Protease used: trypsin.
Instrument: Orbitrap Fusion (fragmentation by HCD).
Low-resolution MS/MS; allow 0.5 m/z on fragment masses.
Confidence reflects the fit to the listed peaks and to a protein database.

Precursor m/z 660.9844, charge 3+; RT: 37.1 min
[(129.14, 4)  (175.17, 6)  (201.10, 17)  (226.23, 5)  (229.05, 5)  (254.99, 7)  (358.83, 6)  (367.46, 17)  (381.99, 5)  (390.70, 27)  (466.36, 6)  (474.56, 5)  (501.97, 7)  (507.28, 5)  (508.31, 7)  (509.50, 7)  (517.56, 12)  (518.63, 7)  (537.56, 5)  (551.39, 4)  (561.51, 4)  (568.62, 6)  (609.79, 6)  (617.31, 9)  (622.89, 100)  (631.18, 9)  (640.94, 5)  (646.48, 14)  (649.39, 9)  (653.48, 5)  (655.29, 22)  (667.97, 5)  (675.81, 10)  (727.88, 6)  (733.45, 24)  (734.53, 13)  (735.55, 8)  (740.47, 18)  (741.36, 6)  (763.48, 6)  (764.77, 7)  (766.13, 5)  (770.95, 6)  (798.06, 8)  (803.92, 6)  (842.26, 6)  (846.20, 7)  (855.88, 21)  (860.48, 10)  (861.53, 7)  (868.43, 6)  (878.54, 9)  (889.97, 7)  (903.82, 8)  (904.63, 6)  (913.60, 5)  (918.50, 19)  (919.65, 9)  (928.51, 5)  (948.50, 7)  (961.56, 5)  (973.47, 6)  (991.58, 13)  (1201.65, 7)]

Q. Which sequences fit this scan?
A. DRDDEQTILDRNTYAR (prob. 0.99)

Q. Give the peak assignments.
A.
mz,ion
622.89,y15+++
390.70,y6++
655.29,precursor-H2O+++
855.88,y14++
740.47,y12++
675.81,y11++
860.48,b7
631.18,b5
798.06,y13++
903.82,b15++
1201.65,b10
861.53,b7 isotope
254.99,b2-NH3
175.17,y1
868.43,b14++
842.26,b7-H2O
973.47,b8
229.05,y2-NH3
561.51,y9++

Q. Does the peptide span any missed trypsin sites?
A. Total missed: 2 (after R2 and R11).

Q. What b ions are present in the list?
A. b5, b7, b8, b10, b14 and b15.